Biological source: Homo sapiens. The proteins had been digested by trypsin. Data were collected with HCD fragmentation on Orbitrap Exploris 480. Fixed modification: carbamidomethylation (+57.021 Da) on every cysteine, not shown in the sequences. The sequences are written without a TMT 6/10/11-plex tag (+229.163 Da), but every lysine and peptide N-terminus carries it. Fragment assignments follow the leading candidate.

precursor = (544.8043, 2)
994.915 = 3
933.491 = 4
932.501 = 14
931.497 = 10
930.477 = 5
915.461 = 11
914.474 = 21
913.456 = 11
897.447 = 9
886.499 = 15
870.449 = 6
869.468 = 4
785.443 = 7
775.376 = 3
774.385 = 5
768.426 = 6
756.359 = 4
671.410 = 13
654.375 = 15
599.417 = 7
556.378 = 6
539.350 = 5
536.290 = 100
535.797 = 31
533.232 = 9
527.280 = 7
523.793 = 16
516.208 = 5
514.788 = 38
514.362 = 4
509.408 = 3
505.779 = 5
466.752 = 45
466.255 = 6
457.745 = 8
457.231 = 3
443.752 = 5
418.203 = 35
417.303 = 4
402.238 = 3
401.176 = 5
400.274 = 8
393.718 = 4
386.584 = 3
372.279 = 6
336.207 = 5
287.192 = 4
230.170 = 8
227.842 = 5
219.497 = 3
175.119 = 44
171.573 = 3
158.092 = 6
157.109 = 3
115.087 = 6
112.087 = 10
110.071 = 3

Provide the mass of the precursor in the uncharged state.
With 1.00728 as the proton mass, (m/z − 1.00728) × 2 = 1087.594 Da.

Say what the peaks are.
y1: 175.119
y3: 418.203
y4: 533.232
b1: 287.192
b2: 400.274
b3: 556.378
b4: 671.410
b4(2+): 336.207
b5: 785.443
b6: 914.474
b6(2+): 457.745
y1-H2O: 157.109
y1-NH3: 158.092
y3-NH3: 401.176
y4-NH3: 516.208
b3-NH3: 539.350
b4-NH3: 654.375
b5-NH3: 768.426
b6-NH3: 897.447
a2: 372.279
a6: 886.499
p-H2O(2+): 535.797
p-NH3(2+): 536.290
immonium R-NH3: 112.087
whole tag: 230.170

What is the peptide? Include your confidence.
GIRDNER
Estimated confidence: firm, 99%
Competing matches: none close

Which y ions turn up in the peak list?
y1, y3 and y4.

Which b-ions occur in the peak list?
b1, b2, b3, b4, b5 and b6.

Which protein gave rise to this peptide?
Gelsolin (GSN, P06396), residues 246 to 252; the same sequence is also encoded elsewhere (other genes: 1).